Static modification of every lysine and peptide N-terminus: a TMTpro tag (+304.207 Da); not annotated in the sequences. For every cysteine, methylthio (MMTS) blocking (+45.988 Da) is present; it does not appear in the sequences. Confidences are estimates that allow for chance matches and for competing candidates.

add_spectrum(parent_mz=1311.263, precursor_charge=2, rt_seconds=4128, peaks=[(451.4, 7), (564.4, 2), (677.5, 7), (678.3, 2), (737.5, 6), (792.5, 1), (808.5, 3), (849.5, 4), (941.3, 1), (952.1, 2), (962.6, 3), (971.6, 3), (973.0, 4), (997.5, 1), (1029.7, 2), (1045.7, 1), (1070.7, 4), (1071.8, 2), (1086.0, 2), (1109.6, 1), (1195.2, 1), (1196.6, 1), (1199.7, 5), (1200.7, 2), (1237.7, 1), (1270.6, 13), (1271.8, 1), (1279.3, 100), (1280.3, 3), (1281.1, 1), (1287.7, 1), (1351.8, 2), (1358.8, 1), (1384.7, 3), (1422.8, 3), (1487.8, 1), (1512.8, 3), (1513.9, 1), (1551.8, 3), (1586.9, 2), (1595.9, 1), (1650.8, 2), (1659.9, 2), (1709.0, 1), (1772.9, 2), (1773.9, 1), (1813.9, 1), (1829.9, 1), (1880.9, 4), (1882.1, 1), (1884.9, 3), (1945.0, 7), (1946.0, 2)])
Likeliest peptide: KAYVEANQM(+15.99)LGDLIK
How sure: 99%
Matched intensity: 41% | Backbone bonds with an ion: 14 of 14 | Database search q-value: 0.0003 | Protein: Pyruvate carboxylase, mitochondrial (PC, P11498) | Taxon: Homo sapiens
Ions assigned: 451.4 [y(1)], 564.4 [y(2)], 677.5 [y(3)], 678.3 [y(3) isotope], 737.5 [b(1)], 792.5 [y(4)], 808.5 [b(2)], 849.5 [y(5)], 962.6 [y(6)], 971.6 [b(3)], 973.0 [b(12)²⁺], 1070.7 [b(4)], 1071.8 [b(4) isotope], 1199.7 [b(5)], 1200.7 [b(5) isotope], 1270.6 [b(6)], 1384.7 [b(7)], 1422.8 [y(10)], 1512.8 [b(8)], 1513.9 [b(8) isotope], 1551.8 [y(11)], 1659.9 [b(9)], 1772.9 [b(10)], 1773.9 [b(10) isotope], 1884.9 [y(14)], 1945.0 [b(12)], 1946.0 [b(12) isotope]

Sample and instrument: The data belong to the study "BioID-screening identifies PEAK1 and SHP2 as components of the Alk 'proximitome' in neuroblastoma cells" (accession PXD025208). The sample was taken from Homo sapiens. Recorded for this sample: strain: neuroblastoma cell line expressing inducible ALK-BirA*; material: cells; extract: streptavidin pull-down of biotinylated proteins. The proteins had been digested by trypsin. Mass spectrometer Orbitrap Fusion Lumos, fragmentation CID. Low-resolution MS/MS; allow 0.5 m/z on fragment masses.